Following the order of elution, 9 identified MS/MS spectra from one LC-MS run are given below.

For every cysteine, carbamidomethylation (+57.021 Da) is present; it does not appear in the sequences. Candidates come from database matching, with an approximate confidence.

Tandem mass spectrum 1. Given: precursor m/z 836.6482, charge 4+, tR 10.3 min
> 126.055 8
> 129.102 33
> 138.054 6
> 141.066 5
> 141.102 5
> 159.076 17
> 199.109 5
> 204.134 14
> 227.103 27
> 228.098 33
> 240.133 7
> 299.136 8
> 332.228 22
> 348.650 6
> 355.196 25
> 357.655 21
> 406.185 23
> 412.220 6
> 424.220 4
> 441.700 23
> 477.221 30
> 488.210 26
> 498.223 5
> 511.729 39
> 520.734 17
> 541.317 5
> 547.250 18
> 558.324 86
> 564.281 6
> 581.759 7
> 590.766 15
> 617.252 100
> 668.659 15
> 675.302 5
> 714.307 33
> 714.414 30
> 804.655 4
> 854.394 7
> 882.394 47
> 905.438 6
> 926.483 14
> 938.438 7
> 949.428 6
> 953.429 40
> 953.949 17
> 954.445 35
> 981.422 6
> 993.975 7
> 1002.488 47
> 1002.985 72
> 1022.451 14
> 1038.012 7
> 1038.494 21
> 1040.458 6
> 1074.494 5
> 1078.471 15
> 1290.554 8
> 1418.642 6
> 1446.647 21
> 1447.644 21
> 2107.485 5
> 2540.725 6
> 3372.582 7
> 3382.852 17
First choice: RSEDEPPAASASAAPPPQRDEEEPDGVPEKGK 99%
Explained peaks: 129.102 = y1-H2O, 141.066 = int(AS-H2O), 159.076 = int(AS), 199.109 = int(EP-CO), 204.134 = y2, 227.103 = int(EP), 240.133 = int(PAA), 332.228 = y3, 348.650 = b6-H2O²⁺, 355.196 = int(PEK), 357.655 = b6²⁺, 406.185 = b7²⁺, 412.220 = int(PEKG), 424.220 = int(PPAAS), 441.700 = b8²⁺, 477.221 = b9²⁺, 488.210 = b4, 511.729 = b10-H2O²⁺, 520.734 = b10²⁺, 547.250 = b11-H2O²⁺, 558.324 = y5, 590.766 = b12-H2O²⁺, 617.252 = b5, 668.659 = y18³⁺, 714.307 = b6, 714.414 = y7, 854.394 = a8, 882.394 = b8, 905.438 = y16²⁺, 926.483 = y9, 953.429 = b9, 953.949 = y17²⁺, 954.445 = y17²⁺ 13C, 993.975 = y18-NH3²⁺, 1002.488 = y18²⁺, 1002.985 = y18²⁺ 13C, 1022.451 = b10-H2O, 1038.012 = y19²⁺, 1040.458 = b10

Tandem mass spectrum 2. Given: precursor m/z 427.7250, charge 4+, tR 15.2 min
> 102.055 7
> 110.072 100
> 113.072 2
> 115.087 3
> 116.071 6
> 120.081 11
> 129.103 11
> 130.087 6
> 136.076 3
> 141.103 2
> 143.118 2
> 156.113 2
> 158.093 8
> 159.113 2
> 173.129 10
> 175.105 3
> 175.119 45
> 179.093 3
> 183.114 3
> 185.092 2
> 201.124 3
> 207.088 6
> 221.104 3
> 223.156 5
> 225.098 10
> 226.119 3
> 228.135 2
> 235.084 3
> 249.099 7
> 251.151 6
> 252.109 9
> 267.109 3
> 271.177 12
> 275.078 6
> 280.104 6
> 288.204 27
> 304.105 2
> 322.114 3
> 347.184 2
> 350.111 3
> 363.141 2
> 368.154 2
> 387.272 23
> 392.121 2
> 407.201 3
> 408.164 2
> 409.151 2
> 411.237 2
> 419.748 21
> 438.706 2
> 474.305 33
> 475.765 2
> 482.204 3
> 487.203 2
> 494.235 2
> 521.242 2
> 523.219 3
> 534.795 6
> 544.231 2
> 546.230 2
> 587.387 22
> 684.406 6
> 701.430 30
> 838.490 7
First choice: NSHSLTTEHNLSVLR 98%
Explained peaks: 102.055 = imm E, 110.072 = imm H, 158.093 = y1-NH3, 173.129 = int(SL-CO), 175.119 = y1, 183.114 = int(SL-H2O), 201.124 = int(SL), 207.088 = int(SH-H2O), 225.098 = int(SH), 228.135 = int(NL), 249.099 = int(EH-H2O), 252.109 = int(HN), 267.109 = int(EH), 271.177 = y2-NH3, 288.204 = y2, 322.114 = b3-NH3, 368.154 = int(TEH), 387.272 = y3, 408.164 = b4-H2O, 409.151 = b4-NH3, 411.237 = y7-NH3²⁺, 419.748 = y7²⁺, 474.305 = y4, 494.235 = int(EHNL), 521.242 = b5-H2O, 534.795 = y9²⁺, 587.387 = y5, 684.406 = y6-NH3, 701.430 = y6, 838.490 = y7

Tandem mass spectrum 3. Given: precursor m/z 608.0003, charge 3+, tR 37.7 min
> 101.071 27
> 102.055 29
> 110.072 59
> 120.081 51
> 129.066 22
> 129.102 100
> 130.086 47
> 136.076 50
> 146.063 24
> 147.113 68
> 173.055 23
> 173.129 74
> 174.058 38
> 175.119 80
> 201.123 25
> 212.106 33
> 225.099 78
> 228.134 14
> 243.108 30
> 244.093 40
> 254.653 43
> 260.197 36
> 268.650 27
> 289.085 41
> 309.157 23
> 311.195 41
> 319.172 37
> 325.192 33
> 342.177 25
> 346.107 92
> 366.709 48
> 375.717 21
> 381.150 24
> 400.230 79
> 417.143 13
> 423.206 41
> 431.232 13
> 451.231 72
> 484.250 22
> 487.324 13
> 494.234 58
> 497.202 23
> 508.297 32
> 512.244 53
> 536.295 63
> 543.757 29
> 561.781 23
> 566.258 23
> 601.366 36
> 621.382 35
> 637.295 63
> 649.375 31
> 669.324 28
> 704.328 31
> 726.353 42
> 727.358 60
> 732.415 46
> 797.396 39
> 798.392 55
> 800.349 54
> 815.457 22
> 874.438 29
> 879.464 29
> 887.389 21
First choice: HREILTEQDVNGAVLK 99%
Explained peaks: 101.071 = imm Q, 102.055 = imm E, 110.072 = imm H, 129.102 = y1-H2O, 130.086 = y1-NH3, 147.113 = y1, 212.106 = b3²⁺, 228.134 = int(GAV), 243.108 = int(NGA), 260.197 = y2, 268.650 = b4²⁺, 325.192 = b5²⁺, 342.177 = int(VNGA), 366.709 = b6-H2O²⁺, 375.717 = b6²⁺, 423.206 = b3, 431.232 = b7-H2O²⁺, 487.324 = y5, 508.297 = a4, 536.295 = b4, 561.781 = b9²⁺, 601.366 = y6, 621.382 = a5, 649.375 = b5, 732.415 = b6-H2O, 815.457 = y8, 879.464 = b7

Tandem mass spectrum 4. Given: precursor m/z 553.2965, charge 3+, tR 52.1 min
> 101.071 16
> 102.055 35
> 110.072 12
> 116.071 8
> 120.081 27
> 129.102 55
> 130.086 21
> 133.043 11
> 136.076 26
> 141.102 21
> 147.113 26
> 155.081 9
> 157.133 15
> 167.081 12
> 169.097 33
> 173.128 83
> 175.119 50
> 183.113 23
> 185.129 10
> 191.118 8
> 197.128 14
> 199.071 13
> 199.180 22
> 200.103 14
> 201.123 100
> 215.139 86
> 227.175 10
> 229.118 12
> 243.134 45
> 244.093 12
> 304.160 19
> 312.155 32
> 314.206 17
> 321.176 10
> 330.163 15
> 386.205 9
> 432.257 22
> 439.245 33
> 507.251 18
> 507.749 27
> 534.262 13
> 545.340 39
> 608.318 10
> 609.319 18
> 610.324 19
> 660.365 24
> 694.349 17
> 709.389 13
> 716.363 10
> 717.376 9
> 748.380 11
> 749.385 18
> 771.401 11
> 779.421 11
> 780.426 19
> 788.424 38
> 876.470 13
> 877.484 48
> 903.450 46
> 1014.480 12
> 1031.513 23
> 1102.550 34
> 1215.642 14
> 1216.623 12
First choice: LESILAQDQDLKER 99%
Explained peaks: 101.071 = imm Q, 102.055 = imm E, 175.119 = y1, 215.139 = a2, 243.134 = b2, 304.160 = y2, 312.155 = b3-H2O, 314.206 = int(SIL), 330.163 = b3, 386.205 = y6-NH3²⁺, 432.257 = y3, 507.251 = y8-H2O²⁺, 507.749 = y8-NH3²⁺, 545.340 = y4, 608.318 = y10²⁺, 660.365 = y5, 771.401 = y6-NH3, 788.424 = y6, 903.450 = y7, 1014.480 = y8-NH3, 1031.513 = y8, 1102.550 = y9, 1215.642 = y10

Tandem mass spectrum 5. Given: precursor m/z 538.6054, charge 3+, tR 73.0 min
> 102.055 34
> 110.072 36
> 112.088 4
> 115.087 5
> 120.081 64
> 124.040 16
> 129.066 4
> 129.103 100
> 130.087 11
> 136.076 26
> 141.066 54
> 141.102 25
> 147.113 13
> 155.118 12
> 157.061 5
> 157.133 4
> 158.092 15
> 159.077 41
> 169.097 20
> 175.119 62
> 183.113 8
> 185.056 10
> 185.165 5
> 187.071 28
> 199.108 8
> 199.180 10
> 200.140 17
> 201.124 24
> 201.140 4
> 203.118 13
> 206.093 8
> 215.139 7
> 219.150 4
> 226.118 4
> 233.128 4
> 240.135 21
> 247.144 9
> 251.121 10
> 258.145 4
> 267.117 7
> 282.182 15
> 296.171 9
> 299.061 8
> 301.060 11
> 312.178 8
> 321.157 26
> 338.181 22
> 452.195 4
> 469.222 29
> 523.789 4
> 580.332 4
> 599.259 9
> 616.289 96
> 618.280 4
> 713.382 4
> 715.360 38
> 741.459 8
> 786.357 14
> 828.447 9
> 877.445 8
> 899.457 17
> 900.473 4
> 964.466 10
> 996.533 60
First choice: GESSEKPAIVFMYR 99%
Explained peaks: 102.055 = imm E, 112.088 = imm R-NH3, 120.081 = imm F, 136.076 = imm Y, 141.102 = int(PA-CO), 158.092 = y1-NH3, 159.077 = a2, 169.097 = int(PA), 175.119 = y1, 187.071 = b2, 219.150 = int(VF-CO), 240.135 = int(EK-H2O), 247.144 = int(VF), 258.145 = int(EK), 282.182 = int(PAI), 321.157 = y2-NH3, 338.181 = y2, 452.195 = y3-NH3, 469.222 = y3, 599.259 = y4-NH3, 616.289 = y4, 618.280 = b6, 715.360 = y5, 786.357 = b8, 828.447 = y6, 899.457 = b9, 996.533 = y8

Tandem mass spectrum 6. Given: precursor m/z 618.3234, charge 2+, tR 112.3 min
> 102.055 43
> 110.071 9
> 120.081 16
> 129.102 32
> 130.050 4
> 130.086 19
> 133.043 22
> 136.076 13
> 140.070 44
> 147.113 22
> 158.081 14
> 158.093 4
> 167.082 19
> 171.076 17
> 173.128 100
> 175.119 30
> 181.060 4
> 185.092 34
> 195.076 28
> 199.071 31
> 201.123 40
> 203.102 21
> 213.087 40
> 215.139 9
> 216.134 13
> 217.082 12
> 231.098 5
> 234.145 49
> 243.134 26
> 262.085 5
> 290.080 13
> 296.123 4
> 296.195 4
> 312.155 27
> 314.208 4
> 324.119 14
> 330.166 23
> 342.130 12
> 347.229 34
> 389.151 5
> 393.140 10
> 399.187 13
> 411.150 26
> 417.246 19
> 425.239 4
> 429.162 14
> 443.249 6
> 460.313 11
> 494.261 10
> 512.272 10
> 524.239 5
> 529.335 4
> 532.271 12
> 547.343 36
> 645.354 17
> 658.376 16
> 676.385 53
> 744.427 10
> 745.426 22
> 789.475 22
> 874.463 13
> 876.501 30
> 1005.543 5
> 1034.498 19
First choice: Q[+0.9840]TESLESLLSK 99%
Explained peaks: 102.055 = a1, 129.102 = y1-H2O, 130.086 = y1-NH3, 147.113 = y1, 203.102 = a2, 213.087 = b2-H2O, 216.134 = y2-H2O, 231.098 = b2, 234.145 = y2, 296.195 = int(SLL-H2O), 312.155 = int(ESL-H2O), 314.208 = int(SLL), 330.166 = int(ESL), 342.130 = b3-H2O, 347.229 = y3, 429.162 = b4-H2O, 443.249 = int(LESL), 460.313 = y4, 529.335 = y5-H2O, 547.343 = y5, 658.376 = y6-H2O, 676.385 = y6, 789.475 = y7, 876.501 = y8, 1005.543 = y9

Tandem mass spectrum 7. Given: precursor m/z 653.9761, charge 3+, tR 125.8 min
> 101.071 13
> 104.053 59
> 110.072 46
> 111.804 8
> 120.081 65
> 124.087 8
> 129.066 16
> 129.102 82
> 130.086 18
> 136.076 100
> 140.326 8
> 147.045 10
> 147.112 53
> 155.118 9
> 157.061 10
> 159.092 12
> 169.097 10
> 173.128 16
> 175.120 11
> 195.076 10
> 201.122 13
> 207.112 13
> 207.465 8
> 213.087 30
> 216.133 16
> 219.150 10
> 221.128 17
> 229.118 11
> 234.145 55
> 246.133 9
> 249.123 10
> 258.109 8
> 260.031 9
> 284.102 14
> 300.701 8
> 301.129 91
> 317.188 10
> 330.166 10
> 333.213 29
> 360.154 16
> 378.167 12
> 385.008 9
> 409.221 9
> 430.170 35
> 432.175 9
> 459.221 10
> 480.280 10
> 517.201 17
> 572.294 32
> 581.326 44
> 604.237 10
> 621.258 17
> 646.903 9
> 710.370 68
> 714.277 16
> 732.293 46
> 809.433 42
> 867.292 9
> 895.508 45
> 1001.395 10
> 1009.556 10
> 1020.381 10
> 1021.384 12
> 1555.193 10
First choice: YHESSQMSSLVETFVSK picked at isotope +1 90%
Explained peaks: 101.071 = imm Q, 104.053 = imm M, 110.072 = imm H, 120.081 = imm F, 129.102 = y1-H2O, 130.086 = y1-NH3, 136.076 = imm Y, 147.112 = y1, 173.128 = int(SL-CO), 201.122 = int(SL), 216.133 = y2-H2O, 221.128 = int(TF-CO), 229.118 = int(VE), 234.145 = y2, 249.123 = int(TF), 301.129 = b2, 330.166 = int(VET), 333.213 = y3, 360.154 = int(ETF-H2O), 378.167 = int(ETF), 430.170 = b3, 432.175 = b7²⁺, 480.280 = y4, 517.201 = b4, 581.326 = y5, 604.237 = b5, 710.370 = y6, 714.277 = b6-H2O, 732.293 = b6, 809.433 = y7, 1009.556 = y9, 1020.381 = b9-NH3, 1021.384 = b9-NH3 13C

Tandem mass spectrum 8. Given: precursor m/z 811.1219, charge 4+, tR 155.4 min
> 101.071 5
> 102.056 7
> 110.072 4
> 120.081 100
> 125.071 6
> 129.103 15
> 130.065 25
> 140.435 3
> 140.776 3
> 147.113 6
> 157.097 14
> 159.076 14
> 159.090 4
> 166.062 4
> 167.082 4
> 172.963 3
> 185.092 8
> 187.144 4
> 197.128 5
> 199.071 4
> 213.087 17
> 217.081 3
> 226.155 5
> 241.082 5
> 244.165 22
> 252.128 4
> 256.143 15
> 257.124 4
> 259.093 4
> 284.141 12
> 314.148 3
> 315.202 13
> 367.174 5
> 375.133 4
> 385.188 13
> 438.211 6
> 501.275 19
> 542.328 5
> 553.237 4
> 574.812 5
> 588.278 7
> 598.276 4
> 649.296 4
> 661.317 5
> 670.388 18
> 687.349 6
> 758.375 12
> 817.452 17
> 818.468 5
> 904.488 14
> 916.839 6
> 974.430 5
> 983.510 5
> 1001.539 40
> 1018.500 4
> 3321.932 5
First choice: DAPWTASSSEKAPDMSSSEEFPSFGAQVAPK 90%
Explained peaks: 101.071 = imm Q, 102.056 = imm E, 120.081 = imm F, 129.103 = y1-H2O, 147.113 = y1, 157.097 = int(PS-CO), 159.076 = a2, 159.090 = imm W, 167.082 = int(PS-H2O), 185.092 = int(PS), 199.071 = int(SE-H2O), 213.087 = int(PD), 217.081 = int(SE), 226.155 = y2-H2O, 241.082 = int(EE-H2O), 244.165 = y2, 256.143 = int(PW-CO), 257.124 = int(GAQ), 259.093 = int(EE), 284.141 = int(PW), 315.202 = y3, 367.174 = int(PWT-H2O), 385.188 = int(PWT), 501.275 = y10²⁺, 542.328 = y5, 553.237 = b5-H2O, 574.812 = y11²⁺, 588.278 = int(PSFGAQ), 670.388 = y7, 817.452 = y8, 904.488 = y9, 1001.539 = y10

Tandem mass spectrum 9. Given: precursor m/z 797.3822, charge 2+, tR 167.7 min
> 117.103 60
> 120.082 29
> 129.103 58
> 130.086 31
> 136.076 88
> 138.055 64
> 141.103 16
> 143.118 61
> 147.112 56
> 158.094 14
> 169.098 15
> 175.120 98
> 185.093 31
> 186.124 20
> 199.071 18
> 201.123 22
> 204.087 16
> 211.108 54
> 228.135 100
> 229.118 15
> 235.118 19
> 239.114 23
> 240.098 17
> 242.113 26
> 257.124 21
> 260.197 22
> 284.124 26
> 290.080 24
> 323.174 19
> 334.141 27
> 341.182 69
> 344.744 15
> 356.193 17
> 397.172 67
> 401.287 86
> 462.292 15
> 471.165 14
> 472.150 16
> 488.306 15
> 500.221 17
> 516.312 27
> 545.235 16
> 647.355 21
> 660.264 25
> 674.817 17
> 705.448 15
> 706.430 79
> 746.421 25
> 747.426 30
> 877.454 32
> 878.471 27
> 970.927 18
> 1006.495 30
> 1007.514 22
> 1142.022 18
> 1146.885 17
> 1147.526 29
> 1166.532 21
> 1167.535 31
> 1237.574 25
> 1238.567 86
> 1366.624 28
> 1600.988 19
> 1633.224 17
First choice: VQQACEMVMDILR picked at isotope +1 90%
Explained peaks: 158.094 = y1-NH3, 175.120 = y1, 211.108 = b2-NH3, 228.135 = b2, 356.193 = b3, 401.287 = y3, 516.312 = y4, 647.355 = y5, 674.817 = y11-NH3²⁺, 746.421 = y6, 747.426 = y6 13C, 877.454 = y7, 1006.495 = y8, 1166.532 = y9, 1167.535 = y9 13C, 1237.574 = y10

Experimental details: Sample species: Homo sapiens. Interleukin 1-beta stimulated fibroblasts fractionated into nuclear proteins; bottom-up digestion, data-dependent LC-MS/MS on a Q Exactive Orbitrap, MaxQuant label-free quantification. Sample conditions: material: fibroblast cells; treatment: interleukin 1-beta; extract: nuclear protein fraction; method: data-dependent LC-MS/MS, Q Exactive, label-free. The proteins had been digested by trypsin. Precursor fragmentation: HCD.